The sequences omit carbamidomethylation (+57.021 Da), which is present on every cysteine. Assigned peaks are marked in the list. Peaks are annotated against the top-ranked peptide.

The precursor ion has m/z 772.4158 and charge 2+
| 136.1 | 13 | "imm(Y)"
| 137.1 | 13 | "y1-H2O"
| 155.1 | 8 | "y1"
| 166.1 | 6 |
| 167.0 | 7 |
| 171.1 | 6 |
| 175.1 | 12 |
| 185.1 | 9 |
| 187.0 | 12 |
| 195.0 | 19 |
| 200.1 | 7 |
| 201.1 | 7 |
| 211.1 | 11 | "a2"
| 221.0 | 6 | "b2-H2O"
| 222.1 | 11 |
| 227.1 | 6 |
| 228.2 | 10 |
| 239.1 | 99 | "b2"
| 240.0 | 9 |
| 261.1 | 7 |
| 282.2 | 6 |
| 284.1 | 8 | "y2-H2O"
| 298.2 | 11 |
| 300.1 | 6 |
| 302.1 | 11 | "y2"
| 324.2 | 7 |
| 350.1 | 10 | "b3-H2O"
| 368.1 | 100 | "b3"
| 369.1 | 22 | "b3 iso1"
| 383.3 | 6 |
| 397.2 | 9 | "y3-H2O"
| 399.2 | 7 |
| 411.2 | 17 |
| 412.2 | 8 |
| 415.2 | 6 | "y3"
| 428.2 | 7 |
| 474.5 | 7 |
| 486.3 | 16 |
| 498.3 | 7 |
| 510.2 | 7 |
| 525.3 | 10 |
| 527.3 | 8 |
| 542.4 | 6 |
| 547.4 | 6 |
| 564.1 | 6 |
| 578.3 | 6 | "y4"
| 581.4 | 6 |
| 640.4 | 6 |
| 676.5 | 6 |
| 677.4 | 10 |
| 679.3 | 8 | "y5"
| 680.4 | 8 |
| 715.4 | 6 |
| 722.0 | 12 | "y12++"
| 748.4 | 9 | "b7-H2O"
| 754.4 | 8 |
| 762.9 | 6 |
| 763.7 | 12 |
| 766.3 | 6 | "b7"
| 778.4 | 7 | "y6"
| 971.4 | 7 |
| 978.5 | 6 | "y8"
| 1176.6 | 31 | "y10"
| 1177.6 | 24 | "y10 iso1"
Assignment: THEPTTVVTYLFK(+8) (almost certain, 99%)
Modifications: a heavy SILAC label on K13
Elemental formula: C66[13C]6H110N14[15N]2O21
Intensity explained: 55%
Bond coverage: 10 of 12
Protein: Arginine--tRNA ligase, cytoplasmic (YDR341C, Q05506)
Location: 544-556

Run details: Species of origin: Saccharomyces cerevisiae. Conditions of this sample: material: chromatin fraction. Proteins were digested with trypsin. For these measurements the instrument was Orbitrap Fusion and fragmentation was done by HCD. The fragment scans are low resolution (about ±0.5 m/z).